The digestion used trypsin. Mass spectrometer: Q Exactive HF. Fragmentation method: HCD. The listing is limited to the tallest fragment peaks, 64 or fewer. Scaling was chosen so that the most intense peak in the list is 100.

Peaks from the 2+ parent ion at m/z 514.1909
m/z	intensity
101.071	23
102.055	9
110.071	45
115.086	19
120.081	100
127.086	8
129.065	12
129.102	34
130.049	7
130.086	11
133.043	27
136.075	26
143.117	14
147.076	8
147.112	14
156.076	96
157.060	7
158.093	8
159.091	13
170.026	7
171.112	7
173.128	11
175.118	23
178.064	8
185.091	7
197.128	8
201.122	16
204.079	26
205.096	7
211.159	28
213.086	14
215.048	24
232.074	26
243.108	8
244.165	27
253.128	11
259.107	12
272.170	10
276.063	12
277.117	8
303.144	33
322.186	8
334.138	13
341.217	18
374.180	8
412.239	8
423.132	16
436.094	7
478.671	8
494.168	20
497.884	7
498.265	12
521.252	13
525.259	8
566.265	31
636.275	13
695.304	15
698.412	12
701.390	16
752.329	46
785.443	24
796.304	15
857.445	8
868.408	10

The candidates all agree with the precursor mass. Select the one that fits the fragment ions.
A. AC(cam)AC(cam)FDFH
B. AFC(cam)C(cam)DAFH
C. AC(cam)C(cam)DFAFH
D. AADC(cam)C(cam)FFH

AC(cam)C(cam)DFAFH, choice C. The number of matched b and y ions is 5 for A, 4 for B, 8 for C and 3 for D.

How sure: almost certain
Interpreted peaks: 120.081 = imm F, 156.076 = y1+, 110.071 = imm H, 303.144 = y2+, 133.043 = imm C(cam), 232.074 = b2+, 204.079 = a2+, 494.168 = internal C(cam)DFA, 423.132 = internal C(cam)DF, 796.304 = y6+, 521.252 = y4+, 636.275 = y5+, 334.138 = internal DFA, 478.671 = y7++, 374.180 = y3+, 436.094 = internal C(cam)C(cam)D